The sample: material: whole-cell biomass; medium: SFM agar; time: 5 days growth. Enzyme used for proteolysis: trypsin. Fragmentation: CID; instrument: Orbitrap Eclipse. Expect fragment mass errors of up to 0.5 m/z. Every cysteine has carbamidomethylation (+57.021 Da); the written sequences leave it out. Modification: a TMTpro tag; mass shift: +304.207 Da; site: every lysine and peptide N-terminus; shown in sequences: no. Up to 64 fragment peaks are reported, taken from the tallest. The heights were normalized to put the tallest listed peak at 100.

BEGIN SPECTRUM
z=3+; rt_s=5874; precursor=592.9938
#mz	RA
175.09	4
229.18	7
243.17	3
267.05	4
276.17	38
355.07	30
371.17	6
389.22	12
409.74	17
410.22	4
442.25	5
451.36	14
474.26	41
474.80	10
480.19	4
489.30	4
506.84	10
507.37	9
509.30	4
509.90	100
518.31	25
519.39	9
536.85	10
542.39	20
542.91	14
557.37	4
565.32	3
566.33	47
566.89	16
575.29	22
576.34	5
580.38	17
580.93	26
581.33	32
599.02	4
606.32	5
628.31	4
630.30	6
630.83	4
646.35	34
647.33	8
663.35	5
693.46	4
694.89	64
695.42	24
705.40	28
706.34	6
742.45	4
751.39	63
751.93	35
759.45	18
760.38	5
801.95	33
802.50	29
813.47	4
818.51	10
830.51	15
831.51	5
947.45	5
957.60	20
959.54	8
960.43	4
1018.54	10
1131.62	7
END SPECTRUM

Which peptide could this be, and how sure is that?
DGEVLEALQELTR
Confidence: very high

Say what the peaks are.
b7++ at 509.90, b10++ at 694.89, b11++ at 751.39, b8++ at 566.33, b6++ at 474.26, y2 at 276.17, y5 at 646.35, b12++ at 801.95, b4 at 705.40, y4 at 518.31, y6 at 759.45, b5++ at 409.74, y7 at 830.51, y3 at 389.22, b7 at 1018.54, b5 at 818.51, y9++ at 536.85, y4 13C at 519.39, y8 at 959.54, y5 13C at 647.33, b8 at 1131.62, b9++ at 630.30, b4 13C at 706.34, y6 13C at 760.38, b6 at 947.45, y7 13C at 831.51, b3 at 606.32, y8 13C at 960.43, y8++ at 480.19, y1 at 175.09, y7-NH3 at 813.47, b8-H2O++ at 557.37, y5-H2O at 628.31

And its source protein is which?
RNA-binding protein Jag (KY5_4059c, A0A291QC59), residues 73 to 85 (not unique: other genes encoding it, 1).

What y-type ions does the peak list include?
y1, y2, y3, y4, y5, y6, y7, y8 and y9.

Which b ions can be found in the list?
b3, b4, b5, b6, b7, b8, b9, b10, b11 and b12.